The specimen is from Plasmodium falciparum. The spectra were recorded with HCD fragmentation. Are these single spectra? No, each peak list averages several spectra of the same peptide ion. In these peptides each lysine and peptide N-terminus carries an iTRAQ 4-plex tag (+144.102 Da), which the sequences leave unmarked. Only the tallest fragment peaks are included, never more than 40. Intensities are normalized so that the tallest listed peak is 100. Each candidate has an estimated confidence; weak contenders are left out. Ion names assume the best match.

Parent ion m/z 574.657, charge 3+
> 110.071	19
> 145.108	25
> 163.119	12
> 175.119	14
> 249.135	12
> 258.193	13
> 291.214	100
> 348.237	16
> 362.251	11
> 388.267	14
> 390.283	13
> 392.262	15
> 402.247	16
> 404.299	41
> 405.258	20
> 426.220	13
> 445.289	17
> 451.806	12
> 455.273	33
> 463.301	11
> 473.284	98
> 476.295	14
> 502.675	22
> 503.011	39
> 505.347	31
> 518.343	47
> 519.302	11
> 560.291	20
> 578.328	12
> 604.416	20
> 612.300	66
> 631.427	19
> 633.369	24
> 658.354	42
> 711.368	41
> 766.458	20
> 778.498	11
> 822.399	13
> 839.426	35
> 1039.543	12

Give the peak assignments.
m/z 110.071: imm(H)
m/z 145.108: cleaved tag
m/z 175.119: y1
m/z 258.193: b1
m/z 426.220: y3
m/z 445.289: a3
m/z 455.273: b3-H2O
m/z 473.284: b3
m/z 612.300: y4
m/z 711.368: y5
m/z 766.458: b6-H2O
m/z 822.399: y6-NH3
m/z 839.426: y6
m/z 1039.543: y8

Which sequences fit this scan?
LSQPITVQVWNHR [high]

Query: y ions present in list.
y1, y3, y4, y5, y6 and y8.

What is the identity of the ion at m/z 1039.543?
m/z 1039.543 = y8; the last 8 residues (TVQVWNHR), charge 1+.

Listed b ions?
b1 and b3.